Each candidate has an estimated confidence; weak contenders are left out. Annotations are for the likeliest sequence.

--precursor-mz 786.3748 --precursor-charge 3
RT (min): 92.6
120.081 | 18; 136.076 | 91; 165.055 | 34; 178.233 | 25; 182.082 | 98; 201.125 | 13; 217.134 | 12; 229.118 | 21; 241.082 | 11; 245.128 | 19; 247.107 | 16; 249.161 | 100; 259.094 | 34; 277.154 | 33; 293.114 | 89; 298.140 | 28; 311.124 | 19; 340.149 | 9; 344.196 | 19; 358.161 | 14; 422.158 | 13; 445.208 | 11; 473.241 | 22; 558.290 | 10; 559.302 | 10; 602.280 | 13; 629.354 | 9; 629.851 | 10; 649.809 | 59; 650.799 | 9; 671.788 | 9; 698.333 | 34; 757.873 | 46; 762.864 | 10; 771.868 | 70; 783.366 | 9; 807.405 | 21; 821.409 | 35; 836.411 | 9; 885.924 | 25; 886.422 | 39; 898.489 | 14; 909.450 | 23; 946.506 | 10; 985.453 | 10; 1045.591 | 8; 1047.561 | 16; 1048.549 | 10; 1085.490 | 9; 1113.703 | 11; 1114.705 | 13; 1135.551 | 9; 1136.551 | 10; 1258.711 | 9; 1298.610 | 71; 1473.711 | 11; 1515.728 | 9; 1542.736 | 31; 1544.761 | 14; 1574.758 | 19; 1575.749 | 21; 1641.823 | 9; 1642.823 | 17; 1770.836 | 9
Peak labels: imm(F) at 120.081, imm(Y) at 136.076, y1 at 182.082, a2 at 249.161, b2 at 277.154, y2-H2O at 293.114, internal PAE at 298.140, y2 at 311.124, internal VEE-H2O at 340.149, internal PFV at 344.196, internal VEE at 358.161, y3-H2O at 422.158, internal PAEF at 445.208, internal PFVE at 473.241, y6 at 783.366, b14(2+) at 836.411, b9 at 1048.549, b13 at 1574.758, b13 13C at 1575.749
Peptide matches: {"YLPAEFLVDHPEYPFVEEY": "very likely, 90%"}
Mods: none
Calculated mass: 2356.0940 Da
Matched intensity: 41%
Bond coverage: 6 of 18
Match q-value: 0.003
Protein: Aldo-keto reductase family 1 member C13 (Akr1c13, Q8VC28)
Taxon: Mus musculus
Measured neutral mass: 2356.103 Da

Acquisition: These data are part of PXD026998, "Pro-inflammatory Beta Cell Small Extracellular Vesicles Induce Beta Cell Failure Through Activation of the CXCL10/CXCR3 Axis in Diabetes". The sample derives from Mus musculus. Experimental condition: strain: MIN6; material: small extracellular vesicles from beta cells. enzyme=trypsin. Which instrument and fragmentation? Orbitrap Fusion Lumos and HCD.